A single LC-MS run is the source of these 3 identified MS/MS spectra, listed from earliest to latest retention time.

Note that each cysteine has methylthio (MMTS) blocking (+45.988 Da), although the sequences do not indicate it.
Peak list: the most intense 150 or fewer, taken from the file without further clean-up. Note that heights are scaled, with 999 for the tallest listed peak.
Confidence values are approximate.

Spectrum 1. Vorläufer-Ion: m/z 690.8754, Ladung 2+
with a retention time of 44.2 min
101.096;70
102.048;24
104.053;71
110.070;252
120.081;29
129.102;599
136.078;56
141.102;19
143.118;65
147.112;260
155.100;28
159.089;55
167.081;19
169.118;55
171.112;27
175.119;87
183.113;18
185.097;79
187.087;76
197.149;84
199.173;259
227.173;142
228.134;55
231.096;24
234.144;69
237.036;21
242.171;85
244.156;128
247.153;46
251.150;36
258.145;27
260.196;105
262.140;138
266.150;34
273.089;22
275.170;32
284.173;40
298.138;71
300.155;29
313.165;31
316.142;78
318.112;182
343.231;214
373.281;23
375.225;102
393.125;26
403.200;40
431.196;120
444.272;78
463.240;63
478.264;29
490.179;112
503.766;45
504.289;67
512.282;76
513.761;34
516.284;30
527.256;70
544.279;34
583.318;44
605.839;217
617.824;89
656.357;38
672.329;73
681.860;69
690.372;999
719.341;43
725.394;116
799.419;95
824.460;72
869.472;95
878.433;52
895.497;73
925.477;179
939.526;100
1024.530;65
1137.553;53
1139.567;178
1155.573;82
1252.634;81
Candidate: KLDEAVAAAHLDK (confident)
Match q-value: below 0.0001
What each peak is: 129.102 y1-H2O, 147.112 y1, 110.070 H immonium, 1139.567 y11, 262.140 y2, 725.394 y7, 375.225 y3, 869.472 b9, 617.824 b12^2, 1252.634 y12, 512.282 y4, 895.497 y9, 824.460 y8, 1024.530 y10, 503.766 b10^2, 583.318 y5, 656.357 b6, 300.155 int. EAV

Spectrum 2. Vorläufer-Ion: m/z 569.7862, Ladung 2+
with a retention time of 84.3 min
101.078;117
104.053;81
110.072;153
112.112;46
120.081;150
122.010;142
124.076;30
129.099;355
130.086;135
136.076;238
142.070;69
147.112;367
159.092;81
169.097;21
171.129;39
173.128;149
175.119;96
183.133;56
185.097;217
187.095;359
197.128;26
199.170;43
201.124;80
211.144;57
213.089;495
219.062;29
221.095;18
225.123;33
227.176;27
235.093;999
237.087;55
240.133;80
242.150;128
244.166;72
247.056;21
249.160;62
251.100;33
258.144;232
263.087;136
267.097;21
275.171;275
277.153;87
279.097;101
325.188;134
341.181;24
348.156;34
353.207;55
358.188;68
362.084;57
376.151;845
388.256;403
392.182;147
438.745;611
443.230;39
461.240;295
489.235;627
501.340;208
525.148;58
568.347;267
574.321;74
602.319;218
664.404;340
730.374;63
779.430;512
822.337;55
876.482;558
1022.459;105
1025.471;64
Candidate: ICPDYIIQK (confident)
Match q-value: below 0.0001
What each peak is: 235.093 a2, 376.151 int. PDY, 489.235 int. PDYI, 438.745 y7^2, 876.482 y7, 779.430 y6, 388.256 y3, 147.112 y1, 664.404 y5, 275.171 y2, 136.076 Y immonium, 258.144 y2-NH3, 602.319 int. PDYII, 501.340 y4, 392.182 int. DYI, 263.087 b2, 130.086 y1-NH3, 242.150 int. IQ, 279.097 int. DY, 277.153 int. YI, 1025.471 y8, 730.374 int. PDYIIQ, 249.160 int. YI-CO, 525.148 int. CPDY, 362.084 int. CPD, 219.062 int. CP-CO, 227.176 int. II, 247.056 int. CP

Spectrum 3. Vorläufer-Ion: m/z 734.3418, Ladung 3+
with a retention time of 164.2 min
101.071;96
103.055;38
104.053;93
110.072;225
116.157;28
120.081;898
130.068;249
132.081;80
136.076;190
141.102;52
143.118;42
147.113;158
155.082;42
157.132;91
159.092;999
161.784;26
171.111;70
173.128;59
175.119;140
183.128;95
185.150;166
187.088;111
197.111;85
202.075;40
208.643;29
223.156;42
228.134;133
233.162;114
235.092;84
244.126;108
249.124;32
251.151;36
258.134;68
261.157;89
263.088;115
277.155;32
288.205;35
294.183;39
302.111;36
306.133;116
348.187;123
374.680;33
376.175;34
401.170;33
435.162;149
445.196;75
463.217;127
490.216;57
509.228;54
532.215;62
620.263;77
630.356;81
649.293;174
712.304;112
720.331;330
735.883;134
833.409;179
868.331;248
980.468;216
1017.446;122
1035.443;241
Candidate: (pyro)-QGHEPPTFTGWFLAWDSNK (confident)
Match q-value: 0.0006
What each peak is: 159.092 W immonium, 120.081 F immonium, 720.331 y6, 1035.443 b10, 110.072 H immonium, 833.409 y7, 649.293 y5, 147.113 y1, 435.162 b4, 463.217 y4, 348.187 y3, 1017.446 b10-H2O, 306.133 b6-H2O^2, 712.304 b7-H2O, 244.126 y2-NH3, 101.071 Q immonium, 261.157 y2, 532.215 b5, 509.228 b10-H2O^2, 249.124 int. TF

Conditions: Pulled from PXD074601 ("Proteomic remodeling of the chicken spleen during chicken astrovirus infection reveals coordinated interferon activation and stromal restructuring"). Material from Gallus gallus was analysed. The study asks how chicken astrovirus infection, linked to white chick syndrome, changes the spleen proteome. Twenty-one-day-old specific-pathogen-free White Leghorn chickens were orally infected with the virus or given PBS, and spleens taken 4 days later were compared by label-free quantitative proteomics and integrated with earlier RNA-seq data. Spleen homogenized in SDS buffer, FASP digestion with trypsin/LysC after TCEP reduction and MMTS alkylation; nanoAcquity UPLC RP-18 160 min gradient, Q Exactive, data-dependent top-12 MS/MS, label-free quantification. Sample details: strain: specific-pathogen-free White Leghorn; material: spleen; time: 4 days post-infection. The digest was prepared with trypsin. These spectra were measured on Q Exactive.